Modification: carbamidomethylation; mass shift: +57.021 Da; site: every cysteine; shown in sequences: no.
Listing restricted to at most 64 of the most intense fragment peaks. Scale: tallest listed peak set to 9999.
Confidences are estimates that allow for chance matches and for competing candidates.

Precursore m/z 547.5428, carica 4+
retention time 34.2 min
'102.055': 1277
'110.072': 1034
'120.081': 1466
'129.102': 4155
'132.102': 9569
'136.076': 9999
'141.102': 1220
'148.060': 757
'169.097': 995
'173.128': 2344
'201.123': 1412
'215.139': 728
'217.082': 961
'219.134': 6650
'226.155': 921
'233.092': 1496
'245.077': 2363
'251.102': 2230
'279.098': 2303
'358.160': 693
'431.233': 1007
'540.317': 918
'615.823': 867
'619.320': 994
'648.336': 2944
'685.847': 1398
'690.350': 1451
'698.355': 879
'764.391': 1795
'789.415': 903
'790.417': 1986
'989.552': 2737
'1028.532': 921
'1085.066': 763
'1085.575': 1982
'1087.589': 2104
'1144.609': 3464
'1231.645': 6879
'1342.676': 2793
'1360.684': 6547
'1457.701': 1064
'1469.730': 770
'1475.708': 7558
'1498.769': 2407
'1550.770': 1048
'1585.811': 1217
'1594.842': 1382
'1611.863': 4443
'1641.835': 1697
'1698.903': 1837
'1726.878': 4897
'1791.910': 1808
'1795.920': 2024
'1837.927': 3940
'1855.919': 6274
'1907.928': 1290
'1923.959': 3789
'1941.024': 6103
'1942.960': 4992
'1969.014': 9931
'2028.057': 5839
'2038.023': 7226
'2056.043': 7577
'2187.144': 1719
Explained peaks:
132.102: y1
219.134: y2
169.097: b2
540.317: b5
431.233: b8(2+)
989.552: b9
685.847: b12(2+)
1498.769: b13
1611.863: b14
1726.878: b15
1855.919: b16
619.320: b16(3+)
1969.014: b17
2056.043: b18
1028.532: b18(2+)
201.123: y2-H2O
1594.842: b14-NH3
1837.927: b16-H2O
2038.023: b18-H2O
141.102: a2
1698.903: a15
1941.024: a17
2028.057: a18
2187.144: precursor
217.082: int(DE-CO)
226.155: int(PK)
233.092: int(SY-H2O)
245.077: int(DE)
251.102: int(SY)
358.160: int(IDE)
102.055: Imm-E
110.072: Imm-H
136.076: Imm-Y
Leading candidate: APKKDSPHKSYMKIDELSL (confident, 99%)
Elemental formula: C97H159N25O30S
Calculated mass: 2186.1405 Da
Mass error: +0.7 ppm
Matched intensity: 60%
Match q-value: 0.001
From protein: MICOS complex subunit Mic26 (Apoo, Q9DCZ4)
Taxon: Mus musculus
Residues the ladder does not order: A1-P2, K3-D5, S6-H8, S10-M12

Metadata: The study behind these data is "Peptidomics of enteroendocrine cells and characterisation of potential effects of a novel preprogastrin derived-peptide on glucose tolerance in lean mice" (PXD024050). The biological source of the sample is Mus musculus. Protease: none. Acquisition instrument: Q Exactive.